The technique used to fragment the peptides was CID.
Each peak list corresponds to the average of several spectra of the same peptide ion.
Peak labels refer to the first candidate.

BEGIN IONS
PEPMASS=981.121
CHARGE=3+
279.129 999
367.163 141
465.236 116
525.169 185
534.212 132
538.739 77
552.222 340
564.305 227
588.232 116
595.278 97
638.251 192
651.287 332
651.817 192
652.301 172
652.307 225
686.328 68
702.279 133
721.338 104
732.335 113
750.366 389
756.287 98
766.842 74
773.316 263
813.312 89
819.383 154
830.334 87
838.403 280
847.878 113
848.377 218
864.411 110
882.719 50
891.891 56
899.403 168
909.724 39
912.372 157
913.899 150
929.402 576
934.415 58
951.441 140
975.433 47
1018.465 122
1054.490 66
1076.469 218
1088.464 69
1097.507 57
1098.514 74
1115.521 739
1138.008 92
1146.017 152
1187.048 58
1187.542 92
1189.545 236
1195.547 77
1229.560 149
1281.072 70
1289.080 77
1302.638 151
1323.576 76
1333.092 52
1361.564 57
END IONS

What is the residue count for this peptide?
27 residues in total.

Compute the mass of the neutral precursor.
First m/z − 1.00728, then × 3: 2940.341 Da.

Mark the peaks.
y2 at 279.13; internal PPGNV at 465.24; internal C[Carbamidomethyl]SYN at 525.17; y5-H2O at 534.21; y5 at 552.22; internal PPGNVV at 564.31; b5 at 588.23; y6 at 651.29; y6 isotope at 652.30; b6 at 702.28; y7-H2O at 732.34; y7 at 750.37; b7-NH3 at 756.29; b7 at 773.32; b8-NH3 at 813.31; b8 at 830.33; y8 at 864.41; b9-NH3 at 912.37; b9 at 929.40; precursor-NH3^3+ at 975.43; y10 at 1018.47; b10 at 1076.47; y11-H2O at 1097.51; y11-NH3 at 1098.51; y11 at 1115.52; b11 at 1189.55; y12 at 1229.56; b12 at 1302.64

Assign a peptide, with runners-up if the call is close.
VVC[Carbamidomethyl]DNNAGVFIIC[Carbamidomethyl]SYNPPGNVVGESPY
Match confidence: 99%

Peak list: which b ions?
b5, b6, b7, b8, b9, b10, b11 and b12.